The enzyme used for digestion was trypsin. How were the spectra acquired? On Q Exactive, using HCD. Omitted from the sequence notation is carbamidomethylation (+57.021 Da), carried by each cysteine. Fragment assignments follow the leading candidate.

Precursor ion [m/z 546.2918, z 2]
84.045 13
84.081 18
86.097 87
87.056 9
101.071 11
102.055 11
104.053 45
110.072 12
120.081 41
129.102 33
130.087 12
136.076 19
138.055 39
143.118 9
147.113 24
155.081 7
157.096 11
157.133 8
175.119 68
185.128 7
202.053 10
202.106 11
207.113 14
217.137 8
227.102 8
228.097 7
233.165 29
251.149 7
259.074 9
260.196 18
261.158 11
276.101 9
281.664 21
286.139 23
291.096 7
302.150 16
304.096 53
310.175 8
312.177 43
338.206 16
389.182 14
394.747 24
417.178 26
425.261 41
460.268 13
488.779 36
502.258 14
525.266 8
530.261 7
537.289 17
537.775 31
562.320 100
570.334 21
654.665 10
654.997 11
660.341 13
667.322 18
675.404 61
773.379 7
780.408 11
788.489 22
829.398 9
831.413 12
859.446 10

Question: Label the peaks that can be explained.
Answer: y1 +R at 175.119, y2 +H at 312.177, y3 +I at 425.261, y4 +H at 562.320, y4++ at 281.664, y5 +L at 675.404, y5++ at 338.206, y6 +L at 788.489, y6++ at 394.747, y7++ +M at 460.268, y8++ +G at 488.779, b3 +N(deam)GM at 304.096, b4 +L at 417.178, b5 +L at 530.261, b6 +H at 667.322, b7 +I at 780.408, a3 at 276.101, a4 at 389.182, parent-H2O++ at 537.289, parent-NH3++ at 537.775, int LH at 251.149, L/I immonium at 86.097, M immonium at 104.053, H immonium at 110.072

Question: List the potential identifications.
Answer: N(deam)GMLLHIHR, very high